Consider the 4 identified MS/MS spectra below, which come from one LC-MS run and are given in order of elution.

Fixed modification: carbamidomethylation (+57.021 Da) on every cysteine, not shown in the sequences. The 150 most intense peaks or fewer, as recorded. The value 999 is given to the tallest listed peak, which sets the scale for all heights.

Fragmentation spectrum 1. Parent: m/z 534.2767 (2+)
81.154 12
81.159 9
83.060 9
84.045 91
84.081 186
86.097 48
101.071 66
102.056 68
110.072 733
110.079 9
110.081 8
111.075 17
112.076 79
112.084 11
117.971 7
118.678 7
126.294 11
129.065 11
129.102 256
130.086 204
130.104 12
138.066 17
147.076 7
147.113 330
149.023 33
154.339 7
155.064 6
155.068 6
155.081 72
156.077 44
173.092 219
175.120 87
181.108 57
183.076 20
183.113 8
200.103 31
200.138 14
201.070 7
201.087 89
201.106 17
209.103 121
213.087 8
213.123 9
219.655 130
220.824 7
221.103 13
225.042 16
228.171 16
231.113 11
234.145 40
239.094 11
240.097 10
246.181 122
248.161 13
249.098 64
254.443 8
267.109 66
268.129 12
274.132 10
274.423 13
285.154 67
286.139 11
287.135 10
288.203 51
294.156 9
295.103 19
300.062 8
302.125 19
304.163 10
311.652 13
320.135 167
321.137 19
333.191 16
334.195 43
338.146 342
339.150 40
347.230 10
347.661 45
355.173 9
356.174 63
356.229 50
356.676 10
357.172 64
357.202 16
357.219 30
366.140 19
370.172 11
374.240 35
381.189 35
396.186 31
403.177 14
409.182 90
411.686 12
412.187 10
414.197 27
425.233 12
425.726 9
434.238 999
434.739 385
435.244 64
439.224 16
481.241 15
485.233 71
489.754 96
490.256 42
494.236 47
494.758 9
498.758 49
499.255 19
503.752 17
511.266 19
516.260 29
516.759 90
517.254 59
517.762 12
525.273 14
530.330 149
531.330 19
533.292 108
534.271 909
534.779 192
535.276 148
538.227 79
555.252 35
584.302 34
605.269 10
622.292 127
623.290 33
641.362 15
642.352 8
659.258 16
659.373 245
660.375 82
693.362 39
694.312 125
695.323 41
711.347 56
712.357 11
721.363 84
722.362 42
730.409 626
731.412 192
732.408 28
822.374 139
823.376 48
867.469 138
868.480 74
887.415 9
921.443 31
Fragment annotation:
147.113  y1 +K
246.181  y2 +V
374.240  y3 +Q
530.330  y4 +K[Formyl]
659.373  y5 +E
730.409  y6 +A
867.469  y7 +H
434.238  y7²⁺
498.758  y8²⁺ +E
201.087  b2 +AE
338.146  b3 +H
409.182  b4 +A
538.227  b5 +E
694.312  b6 +K[Formyl]
347.661  b6²⁺
822.374  b7 +Q
411.686  b7²⁺
921.443  b8 +V
129.102  y1-H2O
130.086  y1-NH3
228.171  y2-H2O
356.229  y3-H2O
641.362  y5-H2O
642.352  y5-NH3
425.233  y7-H2O²⁺
425.726  y7-NH3²⁺
489.754  y8-H2O²⁺
183.076  b2-H2O
320.135  b3-H2O
403.177  b7-NH3²⁺
173.092  a2
381.189  a4
525.273  precursor-H2O²⁺
181.108  internal-HA-CO
209.103  internal-HA
249.098  internal-EH-H2O
267.109  internal-EH
268.129  internal-EK[Formyl]-H2O
285.154  internal-K[Formyl]Q
286.139  internal-EK[Formyl]
396.186  internal-EK[Formyl]Q-H2O
414.197  internal-EK[Formyl]Q
485.233  internal-AEK[Formyl]Q
494.236  internal-HAEK[Formyl]
84.045  immonium E-H2O
84.081  immonium K-NH3
101.071  immonium Q
102.056  immonium E
110.072  immonium H
111.075  immonium H 13C
130.104  y1-H2O 13C
321.137  b3-H2O 13C
339.150  b3 13C
412.187  b7²⁺ 13C
434.739  y7²⁺ 13C
435.244  y7²⁺ 13C2
490.256  y8-H2O²⁺ 13C
499.255  y8²⁺ 13C
531.330  y4 13C
660.375  y5 13C
731.412  y6 13C
823.376  b7 13C
868.480  y7 13C
Sequences that fit: {"AEHAEK[Formyl]QVK": "90%"}
PTMs: formylation on K6
Theoretical neutral mass: 1066.5407 Da
Precursor error: -1.8 ppm
Neutral mass: 1066.539 Da
Residues whose order the peaks leave open: none

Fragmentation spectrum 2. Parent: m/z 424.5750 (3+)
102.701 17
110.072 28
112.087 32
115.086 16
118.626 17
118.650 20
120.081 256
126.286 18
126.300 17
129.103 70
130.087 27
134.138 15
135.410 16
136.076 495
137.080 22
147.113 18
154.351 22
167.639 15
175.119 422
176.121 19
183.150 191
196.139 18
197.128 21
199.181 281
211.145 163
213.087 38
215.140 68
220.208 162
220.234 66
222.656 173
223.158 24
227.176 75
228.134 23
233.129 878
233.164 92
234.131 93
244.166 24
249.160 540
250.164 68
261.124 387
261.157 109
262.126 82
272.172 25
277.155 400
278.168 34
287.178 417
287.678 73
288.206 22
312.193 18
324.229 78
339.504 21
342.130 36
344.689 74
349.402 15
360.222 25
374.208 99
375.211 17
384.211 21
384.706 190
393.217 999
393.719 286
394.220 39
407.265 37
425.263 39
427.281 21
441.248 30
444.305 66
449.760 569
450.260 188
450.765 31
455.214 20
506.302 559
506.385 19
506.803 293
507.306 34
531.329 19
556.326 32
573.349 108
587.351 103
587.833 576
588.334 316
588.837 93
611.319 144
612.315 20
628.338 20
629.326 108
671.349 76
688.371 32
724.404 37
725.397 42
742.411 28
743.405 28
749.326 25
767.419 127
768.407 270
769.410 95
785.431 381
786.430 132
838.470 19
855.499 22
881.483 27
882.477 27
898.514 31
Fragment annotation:
175.119  y1 +R
444.305  y3 +LR
222.656  y3²⁺
573.349  y4 +E
287.178  y4²⁺
688.371  y5 +D
344.689  y5²⁺
785.431  y6 +P
393.217  y6²⁺
898.514  y7 +L
449.760  y7²⁺
506.302  y8²⁺ +I
587.833  y9²⁺ +Y
261.124  b2 +PY
374.208  b3 +I
427.281  y3-NH3
556.326  y4-NH3
671.349  y5-NH3
767.419  y6-H2O
768.407  y6-NH3
384.211  y6-H2O²⁺
384.706  y6-NH3²⁺
881.483  y7-NH3
441.248  y7-NH3²⁺
233.129  a2
183.150  internal-LP-CO
199.181  internal-IL-CO
211.145  internal-LP
213.087  internal-PD
227.176  internal-IL
249.160  internal-YI-CO
277.155  internal-YI
324.229  internal-ILP
342.130  internal-PDE
455.214  internal-LPDE
611.319  internal-PDELR
112.087  immonium R-NH3
136.076  immonium Y
137.080  immonium Y 13C
176.121  y1 13C
223.158  y3²⁺ 13C
234.131  a2 13C
250.164  internal-YI-CO 13C
262.126  b2 13C
287.678  y4²⁺ 13C
375.211  b3 13C
393.719  y6²⁺ 13C
394.220  y6²⁺ 13C2
450.260  y7²⁺ 13C
450.765  y7²⁺ 13C2
506.803  y8²⁺ 13C
507.306  y8²⁺ 13C2
588.334  y9²⁺ 13C
588.837  y9²⁺ 13C2
769.410  y6-NH3 13C
786.430  y6 13C
Sequences that fit: {"PYILPDELRR": "99%"}
PTMs: none
Theoretical neutral mass: 1270.7034 Da
Precursor error: -0.2 ppm
Neutral mass: 1270.703 Da
Residues whose order the peaks leave open: L8-R9

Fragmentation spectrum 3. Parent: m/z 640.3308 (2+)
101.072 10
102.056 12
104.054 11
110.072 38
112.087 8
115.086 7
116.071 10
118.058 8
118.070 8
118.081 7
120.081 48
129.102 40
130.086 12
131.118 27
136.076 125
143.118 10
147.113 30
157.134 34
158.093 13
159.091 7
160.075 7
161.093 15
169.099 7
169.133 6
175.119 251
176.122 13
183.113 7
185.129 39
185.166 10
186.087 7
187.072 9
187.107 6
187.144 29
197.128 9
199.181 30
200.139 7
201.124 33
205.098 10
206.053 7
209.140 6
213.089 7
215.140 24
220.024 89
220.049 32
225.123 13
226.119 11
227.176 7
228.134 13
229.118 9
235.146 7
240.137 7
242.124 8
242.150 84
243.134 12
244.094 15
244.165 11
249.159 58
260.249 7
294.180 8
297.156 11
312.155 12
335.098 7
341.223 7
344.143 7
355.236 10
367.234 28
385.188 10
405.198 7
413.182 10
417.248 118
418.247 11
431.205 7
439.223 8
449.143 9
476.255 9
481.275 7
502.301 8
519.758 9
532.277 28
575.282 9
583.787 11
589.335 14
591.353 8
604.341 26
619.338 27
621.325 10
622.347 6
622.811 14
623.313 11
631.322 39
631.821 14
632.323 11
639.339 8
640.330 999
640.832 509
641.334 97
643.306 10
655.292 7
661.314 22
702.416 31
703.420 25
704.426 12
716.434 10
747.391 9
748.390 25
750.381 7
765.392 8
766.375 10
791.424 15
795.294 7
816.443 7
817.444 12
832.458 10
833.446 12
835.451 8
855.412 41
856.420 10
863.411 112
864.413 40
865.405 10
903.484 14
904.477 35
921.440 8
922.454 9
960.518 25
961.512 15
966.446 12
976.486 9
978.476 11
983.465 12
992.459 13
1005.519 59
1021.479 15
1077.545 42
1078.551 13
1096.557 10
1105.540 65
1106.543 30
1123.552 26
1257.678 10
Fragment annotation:
175.119  y1 +R
417.248  y3 +LE
532.277  y4 +D
661.314  y5 +E
519.758  y8²⁺ +LLE[Cation:Na]
583.787  y9²⁺ +Q
242.150  b2 +IQ
355.236  b3 +L
619.338  b5 +LE[Cation:Na]
748.390  b6 +E
863.411  b7 +D
976.486  b8 +L
1105.540  b9 +E
158.093  y1-NH3
643.306  y5-H2O
1021.479  y8-NH3
575.282  y9-NH3²⁺
225.123  b2-NH3
1077.545  a9
631.322  precursor-H2O²⁺
640.330  precursor²⁺
101.072  immonium Q
102.056  immonium E
112.087  immonium R-NH3
176.122  y1 13C
418.247  y3 13C
631.821  precursor-H2O²⁺ 13C
632.323  precursor-H2O²⁺ 13C2
640.832  precursor²⁺ 13C
641.334  precursor²⁺ 13C2
864.413  b7 13C
1078.551  a9 13C
1106.543  b9 13C
Sequences that fit: {"IQLLEEDLER + a sodium ion in place of a proton (+21.982 Da) (site open)": "90%"}
Neutral mass: 1278.647 Da

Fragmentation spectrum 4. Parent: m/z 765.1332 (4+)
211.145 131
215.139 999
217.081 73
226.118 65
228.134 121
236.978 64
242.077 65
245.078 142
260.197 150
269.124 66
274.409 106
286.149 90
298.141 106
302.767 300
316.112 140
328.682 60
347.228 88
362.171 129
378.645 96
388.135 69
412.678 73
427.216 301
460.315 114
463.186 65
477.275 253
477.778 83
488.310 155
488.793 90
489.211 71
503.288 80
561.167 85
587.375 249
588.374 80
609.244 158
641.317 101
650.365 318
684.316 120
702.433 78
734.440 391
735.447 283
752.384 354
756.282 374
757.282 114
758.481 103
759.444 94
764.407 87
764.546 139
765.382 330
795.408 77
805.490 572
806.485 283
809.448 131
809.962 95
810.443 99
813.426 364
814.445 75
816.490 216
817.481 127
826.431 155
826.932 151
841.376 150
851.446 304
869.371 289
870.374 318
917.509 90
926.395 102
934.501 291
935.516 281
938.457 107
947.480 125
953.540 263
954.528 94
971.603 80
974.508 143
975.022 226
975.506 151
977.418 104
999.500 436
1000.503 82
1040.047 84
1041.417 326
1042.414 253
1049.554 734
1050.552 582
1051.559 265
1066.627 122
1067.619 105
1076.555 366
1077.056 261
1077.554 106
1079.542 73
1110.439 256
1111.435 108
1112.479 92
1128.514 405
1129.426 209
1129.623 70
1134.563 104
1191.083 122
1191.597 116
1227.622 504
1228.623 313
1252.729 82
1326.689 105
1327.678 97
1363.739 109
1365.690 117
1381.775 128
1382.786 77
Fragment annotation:
260.197  y2 +LK
347.228  y3 +S
460.315  y4 +L
702.433  y6 +LE
816.490  y7 +N
953.540  y8 +H
477.275  y8²⁺
1066.627  y9 +L
1252.729  y11 +SV
1381.775  y12 +E
809.448  y14²⁺ +HV
974.508  y17²⁺ +DSQ
1076.555  y19²⁺ +GF
1191.083  y21²⁺ +ND
215.139  b2 +TI
935.516  y8-H2O
1363.739  y12-H2O
477.778  y8²⁺ 13C
1077.056  y19²⁺ 13C
1077.554  y19²⁺ 13C2
1382.786  y12 13C
Sequences that fit: {"TIINSM[Oxidation]NDGFDSQHVESVLHNLELSLK at M+1": "95%"}
PTMs: oxidation on M6
Theoretical neutral mass: 3055.4921 Da
Neutral mass: 3056.504 Da (M+1 peak)
Residues whose order the peaks leave open: T1-I2, I3-M6, N7-D8, G9-F10, D11-Q13, H14-V15, S17-V18, L22-E23, L26-K27

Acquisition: Derived from Drosophila melanogaster. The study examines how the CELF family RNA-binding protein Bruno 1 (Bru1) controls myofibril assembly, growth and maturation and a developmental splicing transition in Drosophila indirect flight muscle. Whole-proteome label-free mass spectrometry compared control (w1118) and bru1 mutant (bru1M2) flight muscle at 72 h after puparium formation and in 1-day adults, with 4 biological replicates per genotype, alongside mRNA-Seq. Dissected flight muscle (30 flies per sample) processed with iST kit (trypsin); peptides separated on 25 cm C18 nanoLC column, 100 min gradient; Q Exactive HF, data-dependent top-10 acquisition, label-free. Experimental condition: material: flight muscle. The protease here was trypsin. Measured on Q Exactive HF (HCD).